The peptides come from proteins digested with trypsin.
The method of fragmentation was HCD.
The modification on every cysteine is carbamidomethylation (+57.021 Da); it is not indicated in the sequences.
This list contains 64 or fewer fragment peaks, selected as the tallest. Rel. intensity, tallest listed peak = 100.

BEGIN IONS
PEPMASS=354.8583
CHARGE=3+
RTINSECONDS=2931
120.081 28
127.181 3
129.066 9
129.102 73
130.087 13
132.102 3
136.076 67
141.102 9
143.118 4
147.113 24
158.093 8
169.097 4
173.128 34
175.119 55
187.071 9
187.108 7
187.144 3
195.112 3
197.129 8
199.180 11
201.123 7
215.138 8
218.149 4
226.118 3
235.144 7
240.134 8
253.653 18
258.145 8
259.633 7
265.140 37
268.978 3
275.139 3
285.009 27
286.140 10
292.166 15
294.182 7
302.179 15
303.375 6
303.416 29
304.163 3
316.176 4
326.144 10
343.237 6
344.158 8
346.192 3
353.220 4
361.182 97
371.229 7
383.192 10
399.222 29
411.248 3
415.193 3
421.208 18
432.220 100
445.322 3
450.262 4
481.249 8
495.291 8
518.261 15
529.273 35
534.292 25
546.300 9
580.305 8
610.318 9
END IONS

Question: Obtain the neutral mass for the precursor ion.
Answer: 1061.553 Da, obtained as 3 × (m/z − 1.00728).

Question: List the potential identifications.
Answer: YKELPAGER
ID confidence: firm

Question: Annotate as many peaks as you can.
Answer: 432.220 y4; 361.182 y3; 136.076 imm. Y; 175.119 y1; 265.140 y5++; 529.273 y5; 534.292 b4; 421.208 b3; 292.166 b2; 141.102 internal-PA-CO; 129.066 internal-AG; 187.071 internal-GE; 258.145 internal-KE; 344.158 y3-NH3; 158.093 y1-NH3; 240.134 internal-KE-H2O; 371.229 internal-KEL; 316.176 b5++; 353.220 internal-KEL-H2O; 169.097 internal-PA; 226.118 internal-PAG; 415.193 y4-NH3; 304.163 y2; 275.139 b2-NH3

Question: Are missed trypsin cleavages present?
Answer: Cleavage did not occur after K2; the total is 1.